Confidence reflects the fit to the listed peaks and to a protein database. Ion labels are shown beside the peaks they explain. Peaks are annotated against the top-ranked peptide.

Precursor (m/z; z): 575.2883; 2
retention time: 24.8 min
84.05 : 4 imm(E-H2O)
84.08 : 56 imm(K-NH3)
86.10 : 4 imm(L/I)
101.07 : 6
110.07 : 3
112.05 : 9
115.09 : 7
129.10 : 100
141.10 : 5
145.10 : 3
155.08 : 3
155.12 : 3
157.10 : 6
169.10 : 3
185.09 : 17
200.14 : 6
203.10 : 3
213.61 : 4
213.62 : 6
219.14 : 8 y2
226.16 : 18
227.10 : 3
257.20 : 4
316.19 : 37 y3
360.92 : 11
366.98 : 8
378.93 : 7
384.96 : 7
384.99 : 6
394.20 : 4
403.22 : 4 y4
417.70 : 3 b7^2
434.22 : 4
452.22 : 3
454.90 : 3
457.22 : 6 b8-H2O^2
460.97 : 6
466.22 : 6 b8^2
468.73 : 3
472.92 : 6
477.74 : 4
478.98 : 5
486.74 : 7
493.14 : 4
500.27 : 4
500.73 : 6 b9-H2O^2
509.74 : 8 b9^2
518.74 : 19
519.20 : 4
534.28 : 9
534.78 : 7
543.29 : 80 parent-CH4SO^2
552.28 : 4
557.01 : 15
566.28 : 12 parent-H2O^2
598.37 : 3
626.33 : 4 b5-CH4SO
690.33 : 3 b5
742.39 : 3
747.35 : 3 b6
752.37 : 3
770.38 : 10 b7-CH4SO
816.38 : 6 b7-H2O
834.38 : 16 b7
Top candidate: REM(+15.99)EKGSPSL [99%]
Monoisotopic mass: 1148.5496 Da
Cleavages seen: 5 of 9
Taxon: Homo sapiens

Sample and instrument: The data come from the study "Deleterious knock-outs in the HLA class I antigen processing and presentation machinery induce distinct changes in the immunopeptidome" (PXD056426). Source species: Homo sapiens. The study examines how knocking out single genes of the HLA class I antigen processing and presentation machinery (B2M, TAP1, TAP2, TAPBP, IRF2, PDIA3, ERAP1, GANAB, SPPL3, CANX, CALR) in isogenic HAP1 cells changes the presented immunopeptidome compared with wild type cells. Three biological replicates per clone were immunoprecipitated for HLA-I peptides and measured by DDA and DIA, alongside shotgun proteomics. Conditions of this sample: strain: HAP1; material: cultured cells; extract: HLA class I immunopeptides (W6/32 immunoprecipitation). No digest: the peptides were measured without adding a protease. Setup: Q Exactive HF, HCD.